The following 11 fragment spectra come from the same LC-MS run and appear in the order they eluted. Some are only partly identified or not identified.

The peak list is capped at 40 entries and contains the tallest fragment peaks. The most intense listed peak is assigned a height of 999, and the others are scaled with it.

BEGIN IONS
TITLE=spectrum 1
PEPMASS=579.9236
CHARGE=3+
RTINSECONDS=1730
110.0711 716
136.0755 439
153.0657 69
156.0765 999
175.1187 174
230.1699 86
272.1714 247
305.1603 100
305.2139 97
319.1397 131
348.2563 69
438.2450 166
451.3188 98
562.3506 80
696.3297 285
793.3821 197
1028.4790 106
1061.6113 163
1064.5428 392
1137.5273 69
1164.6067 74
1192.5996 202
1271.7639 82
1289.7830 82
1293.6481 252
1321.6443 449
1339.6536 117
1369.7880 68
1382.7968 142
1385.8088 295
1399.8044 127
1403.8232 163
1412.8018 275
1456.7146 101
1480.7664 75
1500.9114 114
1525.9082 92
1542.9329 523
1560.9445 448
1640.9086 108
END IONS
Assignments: -
Hits: no confident match
Observed mass: 1736.749 Da

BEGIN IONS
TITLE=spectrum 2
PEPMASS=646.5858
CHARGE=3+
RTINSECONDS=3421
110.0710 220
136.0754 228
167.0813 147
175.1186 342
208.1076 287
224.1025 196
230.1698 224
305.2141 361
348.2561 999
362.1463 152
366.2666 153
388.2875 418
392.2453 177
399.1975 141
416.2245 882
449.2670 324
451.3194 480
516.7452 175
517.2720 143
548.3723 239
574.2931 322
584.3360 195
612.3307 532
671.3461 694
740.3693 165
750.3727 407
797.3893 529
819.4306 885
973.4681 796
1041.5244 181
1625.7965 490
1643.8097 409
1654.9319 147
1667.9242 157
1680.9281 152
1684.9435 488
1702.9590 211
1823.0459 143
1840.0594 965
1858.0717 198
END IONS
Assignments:
- y1, 175.1186
- y4, 416.2245
- y5, 517.2720
- y6, 574.2931
- y7, 671.3461
- b1, 392.2453
- b2, 449.2670
- b3, 612.3307
- y4-NH3, 399.1975
- y8-H3PO4, 740.3693
- y9-H3PO4, 797.3893
- a3, 584.3360
- imm(Y), 136.0754
- tag ion, 305.2141
Hits: {"(tmtpro)-SGYS(ph)S(ph)PGS(ph)PGTPGSR": 0.95}
Chemical formula: C65[13C]7H116N19[15N]2O35P3
Observed mass: 1936.736 Da

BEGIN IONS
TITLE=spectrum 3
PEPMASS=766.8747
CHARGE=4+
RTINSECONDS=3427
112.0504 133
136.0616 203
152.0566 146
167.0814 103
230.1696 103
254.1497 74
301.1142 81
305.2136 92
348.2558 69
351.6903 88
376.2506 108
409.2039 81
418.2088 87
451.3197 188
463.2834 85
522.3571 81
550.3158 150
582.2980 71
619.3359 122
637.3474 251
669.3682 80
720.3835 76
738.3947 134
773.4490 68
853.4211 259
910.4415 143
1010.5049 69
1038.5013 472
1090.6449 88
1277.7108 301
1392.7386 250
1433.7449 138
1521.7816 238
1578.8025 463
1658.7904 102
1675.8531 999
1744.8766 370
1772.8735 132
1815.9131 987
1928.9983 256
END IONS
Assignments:
- y1, 451.3197
- y2, 522.3571
- b1, 376.2506
- b2, 463.2834
- b3, 550.3158
- b4, 637.3474
- b5, 738.3947
- b6, 853.4211
- b7, 910.4415
- b8, 1038.5013
- b4-H2O, 619.3359
- b5-H2O, 720.3835
- a1, 348.2558
- a8, 1010.5049
- int DGQ, 301.1142
- tag ion, 305.2136
Hits: {"(tmtpro)-ASSSTDGQLAS(ph)PGEN(deam)GEVRQGQAK(tmtpro) isolated at M+1": 0.50, "(tmtpro)-ASSSTDGQLAS(ph)PGENGEVRQ(deam)GQAK(tmtpro) isolated at M+1": 0.20, "(tmtpro)-ASSSTDGQLAS(ph)PGENGEVRQGQ(deam)AK(tmtpro) isolated at M+1": 0.20}
Organism: Rattus norvegicus
Observed mass: 3063.470 Da (M+1 peak)

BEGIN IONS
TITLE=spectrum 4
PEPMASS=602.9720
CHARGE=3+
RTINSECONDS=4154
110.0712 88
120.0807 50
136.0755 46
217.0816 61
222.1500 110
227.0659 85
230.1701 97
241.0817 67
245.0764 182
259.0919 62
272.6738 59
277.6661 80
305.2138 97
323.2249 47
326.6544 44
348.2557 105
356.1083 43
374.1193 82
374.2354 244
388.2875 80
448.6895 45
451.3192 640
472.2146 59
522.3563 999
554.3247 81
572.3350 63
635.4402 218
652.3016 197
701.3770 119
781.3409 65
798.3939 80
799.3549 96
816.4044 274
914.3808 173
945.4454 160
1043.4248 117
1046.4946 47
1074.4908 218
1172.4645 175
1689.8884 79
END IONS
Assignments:
- y1, 451.3192
- y2, 522.3563
- y3, 635.4402
- b1, 472.2146
- b4, 799.3549
- b5, 914.3808
- b6, 1043.4248
- b7, 1172.4645
- y4-NH3 2+, 374.2354
- b3-H3PO4, 572.3350
- b3-H2O, 652.3016
- b4-H3PO4, 701.3770
- b4-H2O, 781.3409
- b5-H3PO4, 816.4044
- b6-H3PO4, 945.4454
- b7-H3PO4, 1074.4908
- int ED-CO, 217.0816
- int ED-H2O, 227.0659
- int EE-H2O, 241.0817
- int ED, 245.0764
- int EE, 259.0919
- int EDE-H2O, 356.1083
- int EDE, 374.1193
- tag ion, 305.2138
Hits: {"(tmtpro)-S(ph)PTEDEEIAK(tmtpro)": 0.99}
Chemical formula: C62[13C]14H126N13[15N]4O30P
Organism: Rattus norvegicus
Observed mass: 1805.894 Da

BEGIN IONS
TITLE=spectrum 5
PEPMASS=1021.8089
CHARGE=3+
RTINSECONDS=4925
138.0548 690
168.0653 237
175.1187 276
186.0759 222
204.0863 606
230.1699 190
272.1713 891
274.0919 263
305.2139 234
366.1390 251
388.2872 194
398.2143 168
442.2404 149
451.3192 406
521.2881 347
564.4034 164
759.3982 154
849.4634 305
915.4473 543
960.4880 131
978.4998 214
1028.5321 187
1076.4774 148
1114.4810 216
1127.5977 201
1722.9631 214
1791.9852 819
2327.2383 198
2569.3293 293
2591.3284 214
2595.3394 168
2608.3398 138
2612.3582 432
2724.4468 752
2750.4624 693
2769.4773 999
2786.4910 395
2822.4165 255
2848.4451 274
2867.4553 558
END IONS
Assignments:
- y1, 175.1187
- y2, 272.1713
- b2, 521.2881
- b6, 915.4473
- b7, 1028.5321
- b8, 1127.5977
- b10, 1722.9631
- y4-H3PO4, 442.2404
- y10-H3PO4, 1076.4774
- b11-H3PO4, 1791.9852
- int VVS(ph), 366.1390
- tag ion, 305.2139
Hits: {"(tmtpro)-TDHGAEIVYK(tmtpro)S(ph)PVVS(ph)GDTS(ph)PR": 0.85}
Chemical formula: C111[13C]14H204N29[15N]4O49P3
Observed mass: 3062.405 Da

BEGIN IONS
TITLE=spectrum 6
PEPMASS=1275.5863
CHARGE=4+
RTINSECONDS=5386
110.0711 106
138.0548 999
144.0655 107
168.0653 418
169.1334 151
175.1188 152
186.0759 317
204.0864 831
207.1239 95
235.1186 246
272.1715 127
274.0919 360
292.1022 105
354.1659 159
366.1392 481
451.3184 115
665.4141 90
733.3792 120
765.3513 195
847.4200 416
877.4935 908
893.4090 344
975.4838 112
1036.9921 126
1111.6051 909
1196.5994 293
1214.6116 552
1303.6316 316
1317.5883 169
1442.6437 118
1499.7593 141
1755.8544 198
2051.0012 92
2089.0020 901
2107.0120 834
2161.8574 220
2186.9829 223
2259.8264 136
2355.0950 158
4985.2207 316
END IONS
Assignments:
- y1, 451.3184
- imm(H), 110.0711
Hits: {"(tmtpro)-SSGRQVC(cam)SEN(deam)DQPFSHVPDQQQEPFLSDHLQC(cam)C(cam)LATC(cam)K(tmtpro)": 0.20, "(tmtpro)-SSGRQVC(cam)SENDQPFSHVPDQQQEPFLSDHLQC(cam)C(cam)LATC(cam)K(tmtpro) isolated at M+1": 0.10, "(tmtpro)-SSGRQVC(cam)SENDQPFSHVPDQQQ(deam)EPFLSDHLQC(cam)C(cam)LATC(cam)K(tmtpro)": 0.05, "(tmtpro)-SSGRQVC(cam)SENDQPFSHVPDQ(deam)QQEPFLSDHLQC(cam)C(cam)LATC(cam)K(tmtpro)": 0.05}
Either deamidation, or the instrument picked a heavier isotope.
Observed mass: 5098.316 Da

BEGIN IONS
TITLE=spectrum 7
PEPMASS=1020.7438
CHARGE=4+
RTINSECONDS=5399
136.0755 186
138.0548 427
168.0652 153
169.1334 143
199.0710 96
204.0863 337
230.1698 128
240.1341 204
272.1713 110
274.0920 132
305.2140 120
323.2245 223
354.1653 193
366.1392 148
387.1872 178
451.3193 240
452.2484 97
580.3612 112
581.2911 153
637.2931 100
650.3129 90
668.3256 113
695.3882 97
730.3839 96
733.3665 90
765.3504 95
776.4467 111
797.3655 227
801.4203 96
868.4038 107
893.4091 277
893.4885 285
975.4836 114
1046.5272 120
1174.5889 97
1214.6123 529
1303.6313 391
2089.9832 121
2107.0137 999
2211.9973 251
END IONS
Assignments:
- y9, 801.4203
- b5, 776.4467
- y23-H2O, 2211.9973
- imm(Y), 136.0755
- tag ion, 305.2140
Hits: {"(tmtpro)-SDVAVPLTLHGY(ph)PDPGSEEPGADC(cam)SVSRGSPSVAGAR isolated at M+1": 0.20, "(tmtpro)-SDVAVPLTLHGYPDPGS(ph)EEPGADC(cam)SVSRGSPSVAGAR isolated at M+1": 0.15, "(tmtpro)-SDVAVPLT(ph)LHGYPDPGSEEPGADC(cam)SVSRGSPSVAGAR isolated at M+1": 0.05, "(tmtpro)-SDVAVPLTLHGYPDPGSEEPGADC(cam)S(ph)VSRGSPSVAGAR isolated at M+1": 0.05}
The peaks do not settle the modification site.
Observed mass: 4078.946 Da (M+1 peak)

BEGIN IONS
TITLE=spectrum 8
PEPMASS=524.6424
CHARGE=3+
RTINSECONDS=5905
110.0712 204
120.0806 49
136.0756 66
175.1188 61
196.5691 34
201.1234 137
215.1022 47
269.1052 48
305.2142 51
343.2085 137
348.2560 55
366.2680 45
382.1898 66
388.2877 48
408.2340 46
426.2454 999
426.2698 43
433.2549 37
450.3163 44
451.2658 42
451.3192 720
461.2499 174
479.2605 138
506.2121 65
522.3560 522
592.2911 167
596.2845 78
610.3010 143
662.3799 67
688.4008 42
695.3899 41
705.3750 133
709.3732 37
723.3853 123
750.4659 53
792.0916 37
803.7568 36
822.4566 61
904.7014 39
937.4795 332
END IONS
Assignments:
- y1, 451.3192
- y2, 522.3560
- y4, 750.4659
- b4, 479.2605
- b5, 610.3010
- b6, 723.3853
- b7, 822.4566
- b8, 937.4795
- b4-H2O, 461.2499
- b5-H2O, 592.2911
- b6-H2O, 705.3750
- a2, 201.1234
- a4, 451.2658
- a6, 695.3899
- int VD, 215.1022
- int HM, 269.1052
- int LHM, 382.1898
- imm(H), 110.0712
- tag ion, 305.2142
Hits: {"EVLHMLVDLAK(tmtpro)": 0.99}
Chemical formula: C65[13C]7H123N15[15N]2O19S
Organism: Rattus norvegicus
Observed mass: 1570.905 Da

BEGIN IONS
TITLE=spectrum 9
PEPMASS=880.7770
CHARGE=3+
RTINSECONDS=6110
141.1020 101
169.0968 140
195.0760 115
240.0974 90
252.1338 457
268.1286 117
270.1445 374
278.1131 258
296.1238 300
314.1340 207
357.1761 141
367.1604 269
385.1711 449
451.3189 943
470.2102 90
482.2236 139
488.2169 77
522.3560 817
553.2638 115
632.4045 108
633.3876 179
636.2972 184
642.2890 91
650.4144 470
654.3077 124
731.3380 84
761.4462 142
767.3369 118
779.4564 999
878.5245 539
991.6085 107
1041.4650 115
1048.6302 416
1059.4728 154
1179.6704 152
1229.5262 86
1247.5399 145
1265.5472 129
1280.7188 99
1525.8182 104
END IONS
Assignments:
- y1, 451.3189
- y2, 522.3560
- y3, 650.4144
- y4, 779.4564
- y5, 878.5245
- y6, 991.6085
- y7, 1048.6302
- y8, 1179.6704
- y9, 1280.7188
- y12, 1525.8182
- y3-H2O, 632.4045
- y3-NH3, 633.3876
- y4-H2O, 761.4462
- int VEQ, 357.1761
Hits: {"(tmtpro)-PAT(ph)MSTAASGTTMGLVEQAK(tmtpro)": 0.40, "(tmtpro)-PATMS(ph)TAASGTTMGLVEQAK(tmtpro)": 0.35, "(tmtpro)-PATMST(ph)AASGTTMGLVEQAK(tmtpro)": 0.15}
The peaks do not settle the modification site.
Organism: Rattus norvegicus
Observed mass: 2639.309 Da

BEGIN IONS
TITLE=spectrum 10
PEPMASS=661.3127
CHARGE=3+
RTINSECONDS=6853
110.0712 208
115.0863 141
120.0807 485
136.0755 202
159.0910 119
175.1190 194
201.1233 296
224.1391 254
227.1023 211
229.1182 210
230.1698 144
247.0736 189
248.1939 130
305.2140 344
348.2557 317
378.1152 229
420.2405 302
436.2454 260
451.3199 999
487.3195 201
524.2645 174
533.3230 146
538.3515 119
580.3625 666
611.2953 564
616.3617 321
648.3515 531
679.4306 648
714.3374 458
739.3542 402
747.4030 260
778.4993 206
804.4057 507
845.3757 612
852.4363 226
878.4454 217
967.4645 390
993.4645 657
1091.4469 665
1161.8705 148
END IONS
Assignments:
- y1, 175.1190
- y4, 524.2645
- y5, 611.2953
- y6, 739.3542
- y7, 852.4363
- y8, 967.4645
- b1, 420.2405
- b2, 533.3230
- b3, 648.3515
- b5-H3PO4, 804.4057
- imm(F), 120.0807
- tag ion, 305.2140
Hits: {"(tmtpro)-DLN(deam)S(ph)SIDLQSFMAR": 0.90}
Chemical formula: C75[13C]7H134N19[15N]2O31PS
Organism: Rattus norvegicus
Observed mass: 1980.916 Da

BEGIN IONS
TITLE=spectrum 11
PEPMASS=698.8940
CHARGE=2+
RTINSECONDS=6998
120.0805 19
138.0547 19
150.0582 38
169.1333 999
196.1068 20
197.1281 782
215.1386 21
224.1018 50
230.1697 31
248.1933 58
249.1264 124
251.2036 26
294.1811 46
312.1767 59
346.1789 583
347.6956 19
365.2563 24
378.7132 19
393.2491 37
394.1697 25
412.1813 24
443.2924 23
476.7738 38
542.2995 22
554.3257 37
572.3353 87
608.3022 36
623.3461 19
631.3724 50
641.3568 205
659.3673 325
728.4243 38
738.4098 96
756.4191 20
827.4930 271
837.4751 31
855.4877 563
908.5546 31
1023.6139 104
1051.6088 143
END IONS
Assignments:
- y1, 150.0582
- y2, 249.1264
- y3, 346.1789
- y5, 542.2995
- b3, 572.3353
- b4, 659.3673
- b5, 756.4191
- b6, 855.4877
- b8, 1051.6088
- b3-H2O, 554.3257
- b6-H2O, 837.4751
- a2, 443.2924
- a4, 631.3724
- a5, 728.4243
- a6, 827.4930
- a8, 1023.6139
- int PV-CO, 169.1333
- int PV, 197.1281
- int PVP, 294.1811
- int PVPV, 393.2491
Hits: {"(tmtpro)-S(-h2o)PTSPVPVPVM": 0.70, "(tmtpro)-SPT(-h2o)SPVPVPVM": 0.15}
The peaks do not settle the modification site.
Organism: Rattus norvegicus
Observed mass: 1395.773 Da

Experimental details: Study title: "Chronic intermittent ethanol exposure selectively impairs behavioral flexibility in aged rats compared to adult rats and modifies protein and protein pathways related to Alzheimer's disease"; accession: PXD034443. Species sampled: Rattus norvegicus. Conditions of this sample: material: hippocampus; time: aged (70 weeks old at start); extract: phosphopeptide enrichment; tmt mix: ethanol gavage and water gavage rats; fraction: 11. Protein digestion was performed with trypsin. The measurements were made on Q Exactive HF.